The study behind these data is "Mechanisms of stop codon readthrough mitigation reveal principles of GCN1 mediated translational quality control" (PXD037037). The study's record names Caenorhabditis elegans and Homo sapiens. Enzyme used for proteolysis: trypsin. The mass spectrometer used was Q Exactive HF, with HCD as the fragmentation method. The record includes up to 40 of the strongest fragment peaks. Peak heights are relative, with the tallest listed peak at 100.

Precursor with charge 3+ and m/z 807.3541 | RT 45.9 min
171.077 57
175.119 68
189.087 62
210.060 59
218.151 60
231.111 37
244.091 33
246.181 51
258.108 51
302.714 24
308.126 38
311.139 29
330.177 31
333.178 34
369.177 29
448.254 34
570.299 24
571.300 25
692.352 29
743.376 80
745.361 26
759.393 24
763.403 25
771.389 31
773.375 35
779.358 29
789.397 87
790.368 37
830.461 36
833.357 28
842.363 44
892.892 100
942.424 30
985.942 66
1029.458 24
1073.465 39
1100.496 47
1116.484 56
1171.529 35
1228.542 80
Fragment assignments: b2-H2O at 171.077; y1 at 175.119; b2 at 189.087; b3-H2O at 258.108; y4 at 448.254; y7 at 779.358; y17-H2O++ at 833.357; y17++ at 842.363; y18++ at 892.892; y19++ at 942.424; y20++ at 985.942; y21++ at 1029.458; y10 at 1100.496; y23++ at 1116.484; y11 at 1171.529; y12 at 1228.542
ID: STSSSSVTSSSGHGASSFSEDSSVR
How sure: high
PTMs: none; Chemical formula: C94H150N30O45; Monoisotopic mass: 2419.0371 Da; Mass error: +1.4 ppm; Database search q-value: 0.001; Protein: DUF4015 domain-containing protein (B0261.6, O01440); Residues: 30-54; Organism: Caenorhabditis elegans; Neutral mass: 2419.040 Da; Order taken from the database: S1-T2, S9-H13, S16-F18, S19-D21, S22-V24